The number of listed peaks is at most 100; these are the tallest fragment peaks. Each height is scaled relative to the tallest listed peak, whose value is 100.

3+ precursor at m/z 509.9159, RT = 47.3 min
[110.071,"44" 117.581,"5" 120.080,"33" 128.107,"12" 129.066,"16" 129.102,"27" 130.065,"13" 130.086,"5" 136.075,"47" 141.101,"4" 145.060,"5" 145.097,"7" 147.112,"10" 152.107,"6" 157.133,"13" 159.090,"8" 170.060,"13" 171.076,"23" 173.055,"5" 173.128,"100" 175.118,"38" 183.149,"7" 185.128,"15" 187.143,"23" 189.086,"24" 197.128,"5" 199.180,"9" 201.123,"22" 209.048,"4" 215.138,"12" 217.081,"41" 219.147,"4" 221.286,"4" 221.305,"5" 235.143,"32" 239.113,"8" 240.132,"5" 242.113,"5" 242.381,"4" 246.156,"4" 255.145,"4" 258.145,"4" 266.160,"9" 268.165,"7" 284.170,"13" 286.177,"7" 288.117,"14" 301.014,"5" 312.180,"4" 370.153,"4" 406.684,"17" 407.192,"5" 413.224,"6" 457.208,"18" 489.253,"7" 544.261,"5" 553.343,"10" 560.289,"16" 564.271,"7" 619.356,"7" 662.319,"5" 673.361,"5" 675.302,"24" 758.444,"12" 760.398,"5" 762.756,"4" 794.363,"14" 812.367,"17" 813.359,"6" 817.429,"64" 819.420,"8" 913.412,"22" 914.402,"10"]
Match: TDALTITHMMTHR
Posterior probability: 99%
Modifications: none
Calculated monoisotopic mass: 1526.7334 Da
Precursor error: -4.9 ppm
Share of listed intensity explained: 29%
Bonds covered: 10 of 12
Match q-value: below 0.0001
From protein: CBS domain-containing protein (NITMOv2_3858, A0A0K2GH08)
Protein positions: 33-45
Species: Nitrospira moscoviensis
Measured neutral mass: 1526.726 Da
Fragment assignments:
imm H	110.071
b2	217.081
y1	175.118
y5	675.302
a2	189.086
y7	913.412
y7^2	457.208
y6	812.367
y6^2	406.684
b3	288.117
ALT internal	286.177
ALT-H2O internal	268.165
y9^2	564.271
y3	413.224
y4	544.261
THM internal	370.153
y2	312.180
Apparently also in the isolation window: TVGSLAGWAR/2 at m/z 509.27, with b2 201.123, y2 246.156, b3 258.145, y4 489.253, y5 560.289, y8 817.429

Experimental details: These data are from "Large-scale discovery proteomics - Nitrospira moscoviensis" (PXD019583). Source organism: Nitrospira moscoviensis. Recorded for this sample: run type: fraction series; strain: M-1; genome: NZ_CP011801.1; material: cells; medium: NOB mineral salts medium with nitrite; setting: membrane bioreactor, steady state; extract: soluble protein fraction, high pH reversed-phase fractionated; fraction: high pH fraction 6. The enzyme used for digestion was trypsin. Note that the instrument was Q Exactive.